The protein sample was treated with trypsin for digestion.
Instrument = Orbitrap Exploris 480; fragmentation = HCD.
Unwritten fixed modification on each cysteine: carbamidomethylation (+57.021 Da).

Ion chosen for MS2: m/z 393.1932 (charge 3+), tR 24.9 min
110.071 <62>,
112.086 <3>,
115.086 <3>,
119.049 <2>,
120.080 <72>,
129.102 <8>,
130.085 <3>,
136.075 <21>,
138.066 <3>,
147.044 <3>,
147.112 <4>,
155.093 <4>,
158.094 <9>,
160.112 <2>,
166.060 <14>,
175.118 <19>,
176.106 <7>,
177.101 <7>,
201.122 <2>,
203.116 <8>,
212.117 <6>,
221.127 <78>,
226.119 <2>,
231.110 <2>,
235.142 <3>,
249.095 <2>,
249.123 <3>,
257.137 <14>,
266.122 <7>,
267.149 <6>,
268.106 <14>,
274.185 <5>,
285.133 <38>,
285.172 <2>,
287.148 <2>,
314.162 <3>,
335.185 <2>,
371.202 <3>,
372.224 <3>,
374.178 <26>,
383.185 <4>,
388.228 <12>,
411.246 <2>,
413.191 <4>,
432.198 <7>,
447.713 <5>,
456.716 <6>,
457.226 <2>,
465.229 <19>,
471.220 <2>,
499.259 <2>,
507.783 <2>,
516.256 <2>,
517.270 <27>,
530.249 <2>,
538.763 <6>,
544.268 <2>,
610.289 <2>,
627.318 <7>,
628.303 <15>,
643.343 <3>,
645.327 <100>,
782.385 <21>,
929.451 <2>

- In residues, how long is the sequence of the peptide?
  Length: 9 residues.

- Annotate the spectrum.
  175.118: y1; 274.185: y2; 388.228: y3; 517.270: y4; 645.327: y5; 782.385: y6; 929.451: y7; 465.229: y7++; 538.763: y8++; 249.123: b2; 158.094: y1-NH3; 371.202: y3-NH3; 499.259: y4-H2O; 627.318: y5-H2O; 628.303: y5-NH3; 314.162: y5-H2O++; 383.185: y6-NH3++; 456.716: y7-NH3++; 530.249: y8-NH3++; 231.110: b2-H2O; 221.127: a2; 257.137: int. FH-CO; 266.122: int. HQ; 285.133: int. FH; 413.191: int. FHQ; 432.198: int. FFH; 471.220: int. QENV; 110.071: immonium H; 112.086: immonium R-NH3; 120.080: immonium F

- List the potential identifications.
  1) TFFHQENVR (99%)

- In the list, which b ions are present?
  b2.

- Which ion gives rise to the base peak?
  Identity of m/z 645.327: y5 - the last 5 residues (QENVR), charge 1+.

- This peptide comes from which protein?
  Large subunit GTPase 1 homolog (LSG1, Q9H089), residues 595 to 603.

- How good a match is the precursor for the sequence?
  Against the calculated m/z of 393.1965, the error is -8.3 ppm.